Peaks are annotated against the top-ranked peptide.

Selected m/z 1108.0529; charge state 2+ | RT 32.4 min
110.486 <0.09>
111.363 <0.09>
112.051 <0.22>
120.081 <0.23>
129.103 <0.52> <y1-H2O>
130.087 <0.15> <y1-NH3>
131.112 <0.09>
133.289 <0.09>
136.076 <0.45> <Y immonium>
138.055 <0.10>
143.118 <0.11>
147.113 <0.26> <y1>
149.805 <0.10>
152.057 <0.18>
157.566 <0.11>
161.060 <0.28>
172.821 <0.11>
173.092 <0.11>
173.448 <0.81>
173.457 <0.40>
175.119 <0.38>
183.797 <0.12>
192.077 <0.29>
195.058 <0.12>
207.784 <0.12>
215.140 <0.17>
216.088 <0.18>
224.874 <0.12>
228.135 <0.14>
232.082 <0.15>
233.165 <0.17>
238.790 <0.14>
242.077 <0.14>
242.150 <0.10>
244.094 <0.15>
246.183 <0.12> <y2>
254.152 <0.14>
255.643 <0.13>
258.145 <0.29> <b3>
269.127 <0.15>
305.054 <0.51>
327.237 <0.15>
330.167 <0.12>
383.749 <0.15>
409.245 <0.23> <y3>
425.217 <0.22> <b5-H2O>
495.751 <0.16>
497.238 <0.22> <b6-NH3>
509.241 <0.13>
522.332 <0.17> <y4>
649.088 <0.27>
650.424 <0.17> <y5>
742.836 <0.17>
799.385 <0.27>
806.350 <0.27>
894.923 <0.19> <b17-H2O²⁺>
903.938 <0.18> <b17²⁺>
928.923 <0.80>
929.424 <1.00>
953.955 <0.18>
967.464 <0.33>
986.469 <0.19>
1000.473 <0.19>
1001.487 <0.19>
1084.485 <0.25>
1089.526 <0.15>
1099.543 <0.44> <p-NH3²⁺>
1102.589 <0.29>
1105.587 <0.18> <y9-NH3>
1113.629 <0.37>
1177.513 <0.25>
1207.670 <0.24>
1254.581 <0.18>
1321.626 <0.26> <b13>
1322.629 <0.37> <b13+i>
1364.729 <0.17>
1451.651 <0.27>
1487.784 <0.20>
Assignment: SAVANAVNNHDLDEDKLYVK (very likely, 90%)
Theoretical neutral mass: 2214.0917 Da
Precursor mass error: -0.2 ppm
Matched intensity: 25%
Backbone bonds with an ion: 7 of 19
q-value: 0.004
Precursor neutral mass: 2214.091 Da
Order not shown by the fragments: S1-V3, A4-D13, E14-D15

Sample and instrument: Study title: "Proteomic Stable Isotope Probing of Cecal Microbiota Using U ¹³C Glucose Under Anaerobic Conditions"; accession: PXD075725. Recorded for this sample: organism: mouse cecal microbiota; treatment: 100% U-13C glucose labelling; medium: deoxygenated M9 medium with 0.3 g/L sodium thioglycolate; setting: anaerobic incubation. Protein digestion was performed with trypsin. These are HCD spectra acquired on Orbitrap Fusion Lumos.